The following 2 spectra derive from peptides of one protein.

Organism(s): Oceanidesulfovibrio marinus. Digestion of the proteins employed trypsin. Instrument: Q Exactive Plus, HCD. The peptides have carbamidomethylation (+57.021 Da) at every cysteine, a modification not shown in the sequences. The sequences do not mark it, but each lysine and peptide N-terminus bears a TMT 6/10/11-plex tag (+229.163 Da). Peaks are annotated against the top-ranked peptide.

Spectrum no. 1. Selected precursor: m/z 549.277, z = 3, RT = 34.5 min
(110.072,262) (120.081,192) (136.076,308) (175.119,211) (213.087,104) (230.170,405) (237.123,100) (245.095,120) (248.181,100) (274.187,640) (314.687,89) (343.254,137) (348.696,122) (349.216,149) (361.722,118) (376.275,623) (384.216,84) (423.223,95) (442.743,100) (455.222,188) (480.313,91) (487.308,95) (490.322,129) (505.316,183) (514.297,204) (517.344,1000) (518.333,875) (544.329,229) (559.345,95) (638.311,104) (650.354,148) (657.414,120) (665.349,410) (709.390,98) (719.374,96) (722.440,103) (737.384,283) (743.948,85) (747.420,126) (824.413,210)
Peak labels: 376.275 y_1 +K, 505.316 y_2 +E, 665.349 y_3 +C, 455.222 y_5++ +PM[+15.9949], 343.254 b_1 +I, 490.322 b_2 +F, 650.354 b_3 +C, 737.384 b_4 +S, 487.308 y_2-H2O, 423.223 y_5-CH4SO++, 719.374 b_4-H2O, 709.390 a_4, 120.081 imm. F, 230.170 whole tag
Hits:
1) IFCSPM[+15.9949]CEK | very high

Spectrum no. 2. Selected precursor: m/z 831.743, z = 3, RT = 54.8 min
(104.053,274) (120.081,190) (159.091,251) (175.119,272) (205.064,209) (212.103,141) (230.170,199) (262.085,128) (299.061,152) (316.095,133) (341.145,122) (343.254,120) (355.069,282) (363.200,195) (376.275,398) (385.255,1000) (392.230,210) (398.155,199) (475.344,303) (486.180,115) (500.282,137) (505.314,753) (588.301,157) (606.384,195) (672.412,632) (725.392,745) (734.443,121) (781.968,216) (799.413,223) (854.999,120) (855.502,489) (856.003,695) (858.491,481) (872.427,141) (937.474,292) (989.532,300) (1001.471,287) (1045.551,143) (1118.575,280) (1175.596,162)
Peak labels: 175.119 y_1 +R, 385.255 y_3 +PL, 500.282 y_4 +D, 725.392 y_6 +PQ, 363.200 y_6++, 872.427 y_7 +M[+15.9949], 1001.471 y_8 +E, 343.254 b_1 +I, 672.412 b_4 +LTD, 858.491 b_5 +W, 989.532 b_6 +M, 1118.575 b_7 +E, 1175.596 b_8 +G, 937.474 y_8-CH4SO, 205.064 int(GM[+15.9949]), 262.085 int(GM[+15.9949]G), 341.145 int(PQD), 104.053 imm. M, 159.091 imm. W, 230.170 whole tag
Hits:
1) ILTDWMEGM[+15.9949]GIEM[+15.9949]PQDPLR | very high

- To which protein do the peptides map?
  FprA family A-type flavoprotein (DQK91_13865, A0A6P1ZEH7).

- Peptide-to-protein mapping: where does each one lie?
  IFCSPMCEK (101-109), ILTDWMEGMGIEMPQDPLR (355-373).

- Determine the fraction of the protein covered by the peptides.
  Together they cover 28 out of 403 residues (7%).